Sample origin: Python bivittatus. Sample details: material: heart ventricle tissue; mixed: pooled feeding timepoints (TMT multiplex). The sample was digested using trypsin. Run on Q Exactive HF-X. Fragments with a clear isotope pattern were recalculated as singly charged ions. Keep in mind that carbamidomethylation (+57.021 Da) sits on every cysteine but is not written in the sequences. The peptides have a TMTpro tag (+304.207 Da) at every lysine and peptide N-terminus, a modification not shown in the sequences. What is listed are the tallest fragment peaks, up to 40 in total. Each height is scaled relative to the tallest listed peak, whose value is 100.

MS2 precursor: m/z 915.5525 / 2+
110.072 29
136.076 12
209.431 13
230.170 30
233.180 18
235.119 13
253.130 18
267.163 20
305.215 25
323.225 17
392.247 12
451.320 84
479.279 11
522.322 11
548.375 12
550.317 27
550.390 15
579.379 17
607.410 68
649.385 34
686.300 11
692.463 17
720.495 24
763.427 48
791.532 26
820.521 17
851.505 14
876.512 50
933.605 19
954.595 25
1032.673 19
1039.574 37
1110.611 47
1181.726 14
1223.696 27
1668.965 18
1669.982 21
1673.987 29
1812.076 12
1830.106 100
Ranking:
1) SSAVNIYAIGVK [secure]
Mods: only the fixed ones; Chemical formula: C71[13C]14H142N16[15N]4O23; Precursor error: -0.2 ppm; Bonds covered: 11 of 11; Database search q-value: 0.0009; Source protein: Collagen alpha-6(VI) chain (LOC103065903, A0A9F5IJ11); Position in protein: 568-579; Organism: Python bivittatus; Measured neutral mass: 1829.090 Da
Annotated peaks: 136.076 (immonium Y) | 305.215 (cleaved tag) | 392.247 (b1) | 451.320 (y1) | 479.279 (b2) | 522.322 (a3) | 550.317 (b3) | 550.390 (y2) | 607.410 (y3) | 649.385 (b4) | 720.495 (y4) | 763.427 (b5) | 791.532 (y5) | 876.512 (b6) | 954.595 (y6) | 1039.574 (b7) | 1110.611 (b8) | 1181.726 (y8) | 1223.696 (b9) | 1830.106 (parent)